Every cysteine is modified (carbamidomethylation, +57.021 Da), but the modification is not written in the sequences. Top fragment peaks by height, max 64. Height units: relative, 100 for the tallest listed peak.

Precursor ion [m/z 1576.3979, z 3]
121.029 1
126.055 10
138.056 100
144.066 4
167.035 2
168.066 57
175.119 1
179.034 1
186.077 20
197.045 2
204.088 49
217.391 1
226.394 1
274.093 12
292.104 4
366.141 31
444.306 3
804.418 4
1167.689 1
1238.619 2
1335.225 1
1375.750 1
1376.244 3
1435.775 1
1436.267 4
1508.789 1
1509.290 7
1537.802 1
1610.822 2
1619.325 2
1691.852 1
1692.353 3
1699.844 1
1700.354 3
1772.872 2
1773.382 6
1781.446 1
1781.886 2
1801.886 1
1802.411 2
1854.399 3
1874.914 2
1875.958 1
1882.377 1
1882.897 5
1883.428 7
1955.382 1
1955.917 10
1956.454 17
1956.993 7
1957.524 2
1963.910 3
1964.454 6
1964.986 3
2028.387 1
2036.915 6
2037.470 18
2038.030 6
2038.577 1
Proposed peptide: not identified

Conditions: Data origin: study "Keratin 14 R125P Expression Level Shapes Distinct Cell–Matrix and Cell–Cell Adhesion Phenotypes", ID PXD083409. Organism of origin: Homo sapiens. Peptides were generated by digestion with trypsin. The mass spectrometer used for acquisition was Q Exactive HF.